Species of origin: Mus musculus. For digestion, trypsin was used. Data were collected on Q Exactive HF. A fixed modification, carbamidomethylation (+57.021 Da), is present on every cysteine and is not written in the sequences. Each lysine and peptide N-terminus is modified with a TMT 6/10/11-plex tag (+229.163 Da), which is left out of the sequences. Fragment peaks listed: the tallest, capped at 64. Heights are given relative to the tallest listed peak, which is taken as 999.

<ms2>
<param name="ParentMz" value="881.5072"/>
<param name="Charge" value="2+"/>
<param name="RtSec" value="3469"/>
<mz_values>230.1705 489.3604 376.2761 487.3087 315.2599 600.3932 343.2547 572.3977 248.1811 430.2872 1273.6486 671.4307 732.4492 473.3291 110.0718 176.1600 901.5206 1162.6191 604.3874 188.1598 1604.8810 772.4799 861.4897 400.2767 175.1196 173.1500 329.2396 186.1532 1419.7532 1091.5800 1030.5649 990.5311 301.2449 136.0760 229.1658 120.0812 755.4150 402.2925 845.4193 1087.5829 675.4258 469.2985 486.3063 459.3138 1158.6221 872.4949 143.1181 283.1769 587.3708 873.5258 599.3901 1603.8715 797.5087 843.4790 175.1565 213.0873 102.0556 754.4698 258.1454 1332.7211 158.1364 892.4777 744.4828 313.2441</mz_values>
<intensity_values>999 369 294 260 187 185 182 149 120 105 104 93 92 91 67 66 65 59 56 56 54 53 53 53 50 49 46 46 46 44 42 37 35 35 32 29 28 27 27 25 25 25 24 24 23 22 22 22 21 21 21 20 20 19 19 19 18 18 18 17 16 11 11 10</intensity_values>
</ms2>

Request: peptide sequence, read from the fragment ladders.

The precursor is at m/z 881.5072, its charge is 2+, and its neutral mass is 1761.000 Da.

y-ion series, C-terminus onward, starting at 19.018 (water plus a proton):
y1 376.2761: +357.2583 = K(+229.16)
y2 489.3604: +113.0843 = L/I
y3 604.3874: +115.0270 = D
y4 675.4258: +71.0384 = A
y5 732.4492: +57.0234 = G
y6 861.4897: +129.0405 = E
y7 990.5311: +129.0414 = E
y8 1091.5800: +101.0489 = T
y9 1162.6191: +71.0391 = A
y11 1332.7211: +170.1020 = maybe A + V, or G + L/I; order not shown
y12 1419.7532: +87.0321 = S
Whole peptide (MH+) minus the last y ion: 342.25 = L/I with the terminal +229.16

Reading from the N-terminal end, the b series starts at a proton (1.007):
b1 343.2547: +342.2474 = L/I with the terminal +229.16
b2 430.2872: +87.0325 = S
b3 487.3087: +57.0215 = G
b4 600.3932: +113.0845 = L/I
b5 671.4307: +71.0375 = A
b6 772.4799: +101.0492 = T
b7 901.5206: +129.0407 = E
b8 1030.5649: +129.0443 = E
b9 1087.5829: +57.0180 = G
b10 1158.6221: +71.0392 = A
b11 1273.6486: +115.0265 = D
What remains between the final b ion and the whole peptide (MH+, less water)? 470.35 = maybe K(+229.16) + L/I; order not shown

Matched peptide: ISGIATEEGADLK. Calculated mass: 1760.993 Da. Telling L from I takes more than these masses.

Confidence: high, 99%
Peak labels:
  376.2761 y1
  489.3604 y2
  604.3874 y3
  675.4258 y4
  732.4492 y5
  861.4897 y6
  990.5311 y7
  1091.5800 y8
  1162.6191 y9
  1332.7211 y11
  1419.7532 y12
  343.2547 b1
  430.2872 b2
  487.3087 b3
  600.3932 b4
  671.4307 b5
  772.4799 b6
  901.5206 b7
  1030.5649 b8
  1087.5829 b9
  1158.6221 b10
  1273.6486 b11
  843.4790 y6-H2O
  469.2985 b3-H2O
  754.4698 b6-H2O
  315.2599 a1
  402.2925 a2
  459.3138 a3
  572.3977 a4
  744.4828 a6
  873.5258 a7
  872.4949 precursor-H2O 2+
  258.1454 internal-SGI
  102.0556 imm(E)
  230.1705 tag ion